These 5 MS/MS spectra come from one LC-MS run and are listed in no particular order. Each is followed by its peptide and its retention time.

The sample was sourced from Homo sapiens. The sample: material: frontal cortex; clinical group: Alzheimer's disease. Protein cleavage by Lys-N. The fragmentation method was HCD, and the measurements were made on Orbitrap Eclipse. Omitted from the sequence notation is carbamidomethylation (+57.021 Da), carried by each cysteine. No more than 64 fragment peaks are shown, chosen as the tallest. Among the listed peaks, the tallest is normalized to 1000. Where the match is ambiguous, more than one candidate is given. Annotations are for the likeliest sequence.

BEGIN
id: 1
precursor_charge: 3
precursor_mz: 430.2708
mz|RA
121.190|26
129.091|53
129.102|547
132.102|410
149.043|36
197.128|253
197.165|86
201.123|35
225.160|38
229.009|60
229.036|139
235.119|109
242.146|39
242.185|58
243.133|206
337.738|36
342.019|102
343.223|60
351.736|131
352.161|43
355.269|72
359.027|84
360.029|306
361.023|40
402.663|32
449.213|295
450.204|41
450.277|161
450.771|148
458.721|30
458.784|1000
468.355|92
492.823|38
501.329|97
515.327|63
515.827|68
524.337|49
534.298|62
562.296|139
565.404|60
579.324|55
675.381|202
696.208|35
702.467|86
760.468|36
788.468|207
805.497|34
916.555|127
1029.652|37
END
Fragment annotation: 132.10 [y1], 225.16 [b2-NH3], 235.12 [internal PH], 242.19 [b2], 243.13 [y2-NH3], 343.22 [b6-NH3 2+], 351.74 [b6 2+], 352.16 [internal HVD], 355.27 [b3], 449.21 [internal PHVD], 450.28 [b8-NH3 2+], 458.78 [b8 2+], 468.36 [b4], 515.33 [b9 2+], 515.83 [b9 2+ iso1], 562.30 [internal PHVDI], 565.40 [b5], 702.47 [b6], 916.56 [b8], 1029.65 [b9]
Best candidate: KLILPHVDIQL (99%)
Retention time: 86.9 min

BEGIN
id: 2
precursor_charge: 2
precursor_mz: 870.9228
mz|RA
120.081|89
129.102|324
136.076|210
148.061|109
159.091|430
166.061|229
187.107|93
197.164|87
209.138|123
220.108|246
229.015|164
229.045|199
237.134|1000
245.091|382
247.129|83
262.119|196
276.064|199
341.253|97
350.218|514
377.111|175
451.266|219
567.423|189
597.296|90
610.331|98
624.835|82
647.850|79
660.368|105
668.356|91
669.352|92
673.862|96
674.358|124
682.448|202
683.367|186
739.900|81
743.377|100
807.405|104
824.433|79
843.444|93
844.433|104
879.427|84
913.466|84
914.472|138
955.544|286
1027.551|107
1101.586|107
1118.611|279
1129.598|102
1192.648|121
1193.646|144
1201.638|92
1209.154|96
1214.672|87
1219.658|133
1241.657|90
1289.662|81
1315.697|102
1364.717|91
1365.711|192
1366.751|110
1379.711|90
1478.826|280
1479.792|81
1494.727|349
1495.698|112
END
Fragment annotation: 136.08 [immonium Y], 148.06 [y1], 247.13 [y2], 341.25 [b3], 377.11 [internal TCD], 567.42 [b5], 610.33 [b11 2+], 682.45 [b6], 955.54 [b9], 1101.59 [b10-NH3], 1118.61 [b10], 1201.64 [b11-H2O], 1219.66 [b11], 1379.71 [b12], 1494.73 [b13]
Best candidate: KVILLDGSEYTCDVE (99%)
Retention time: 75.8 min

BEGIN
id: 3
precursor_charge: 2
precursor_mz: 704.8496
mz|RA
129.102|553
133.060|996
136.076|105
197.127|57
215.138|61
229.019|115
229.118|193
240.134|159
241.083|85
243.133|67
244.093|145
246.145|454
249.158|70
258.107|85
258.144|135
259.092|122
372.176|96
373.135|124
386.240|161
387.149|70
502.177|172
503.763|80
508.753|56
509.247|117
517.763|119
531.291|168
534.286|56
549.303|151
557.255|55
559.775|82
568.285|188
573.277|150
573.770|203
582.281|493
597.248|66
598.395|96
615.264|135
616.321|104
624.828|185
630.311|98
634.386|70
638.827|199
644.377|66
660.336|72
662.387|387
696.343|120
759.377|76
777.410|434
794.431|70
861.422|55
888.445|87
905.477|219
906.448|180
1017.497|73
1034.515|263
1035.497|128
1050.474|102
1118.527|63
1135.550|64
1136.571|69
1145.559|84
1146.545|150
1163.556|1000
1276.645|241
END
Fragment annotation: 133.06 [y1], 136.08 [immonium Y], 215.14 [internal EL-CO], 229.12 [y2-NH3], 240.13 [b2-H2O], 241.08 [internal EE-H2O], 243.13 [internal EL], 244.09 [internal DQ], 246.15 [y2], 258.11 [internal QE], 258.14 [b2], 259.09 [internal EE], 372.18 [internal EEL], 373.14 [internal DQE], 386.24 [b3], 387.15 [internal QEE], 502.18 [internal DQEE], 508.75 [b8-H2O 2+], 509.25 [b8-NH3 2+], 517.76 [b8 2+], 531.29 [b4-H2O], 549.30 [b4], 573.28 [b9-H2O 2+], 573.77 [b9-NH3 2+], 582.28 [b9 2+], 615.26 [y5-NH3], 630.31 [b10-NH3 2+], 638.83 [b10 2+], 644.38 [b5-H2O], 662.39 [b5], 696.34 [precursor-NH3 2+], 777.41 [b6], 888.45 [b7-NH3], 905.48 [b7], 1017.50 [b8-NH3], 1034.52 [b8], 1145.56 [b9-H2O], 1146.55 [b9-NH3], 1163.56 [b9], 1276.65 [b10]
Best candidate: KEKYIDQEELN (99%)
Retention time: 33.0 min

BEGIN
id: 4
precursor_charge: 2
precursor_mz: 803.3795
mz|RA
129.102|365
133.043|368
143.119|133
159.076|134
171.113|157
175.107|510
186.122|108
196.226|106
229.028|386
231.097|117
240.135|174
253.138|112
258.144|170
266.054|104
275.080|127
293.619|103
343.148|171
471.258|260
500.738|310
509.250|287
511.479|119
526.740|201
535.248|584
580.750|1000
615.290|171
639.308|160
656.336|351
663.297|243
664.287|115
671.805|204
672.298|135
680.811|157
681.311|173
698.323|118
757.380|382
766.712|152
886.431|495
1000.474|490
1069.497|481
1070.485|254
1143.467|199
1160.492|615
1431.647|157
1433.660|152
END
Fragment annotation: 133.04 [immonium C(cam)], 143.12 [internal AV-CO], 159.08 [internal SA], 171.11 [internal AV], 175.11 [y2], 231.10 [internal TE], 240.14 [b2-H2O], 258.14 [b2], 275.08 [internal NC], 471.26 [b4], 500.74 [b9 2+], 580.75 [b10 2+], 639.31 [b6-NH3], 656.34 [b6], 671.81 [b12-H2O 2+], 672.30 [b12-NH3 2+], 680.81 [b12 2+], 681.31 [b12 2+ iso1], 757.38 [b7], 886.43 [b8], 1000.47 [b9], 1143.47 [b10-NH3], 1160.49 [b10], 1431.65 [b13]
Best candidate: KENVNATENCISAVG (99%)
Retention time: 42.5 min

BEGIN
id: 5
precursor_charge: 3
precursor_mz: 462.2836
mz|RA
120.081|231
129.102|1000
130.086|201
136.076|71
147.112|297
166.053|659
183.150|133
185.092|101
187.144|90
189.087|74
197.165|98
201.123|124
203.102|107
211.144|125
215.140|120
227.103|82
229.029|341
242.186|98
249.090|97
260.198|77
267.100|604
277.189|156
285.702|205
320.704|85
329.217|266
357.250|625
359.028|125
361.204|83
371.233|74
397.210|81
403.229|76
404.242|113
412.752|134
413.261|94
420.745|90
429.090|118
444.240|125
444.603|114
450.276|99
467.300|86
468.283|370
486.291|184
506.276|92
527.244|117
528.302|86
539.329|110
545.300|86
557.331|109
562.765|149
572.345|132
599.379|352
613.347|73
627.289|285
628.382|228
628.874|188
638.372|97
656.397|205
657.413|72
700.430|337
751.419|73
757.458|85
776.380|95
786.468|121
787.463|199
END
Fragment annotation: 129.10 [y1-H2O], 130.09 [y1-NH3], 147.11 [y1], 242.19 [b2], 260.20 [y2], 357.25 [y3], 450.28 [b8 2+], 467.30 [b4-H2O], 468.28 [b4-NH3], 486.29 [y4], 572.35 [y10 2+], 599.38 [y5], 628.87 [y11 2+], 700.43 [y6], 786.47 [b7], 787.46 [y7]
Best candidate: KIKDLSTIEPLK (85%); or KLKDISTLEPLK (15%)
The sequence fits with Ile and with Leu.
Retention time: 47.2 min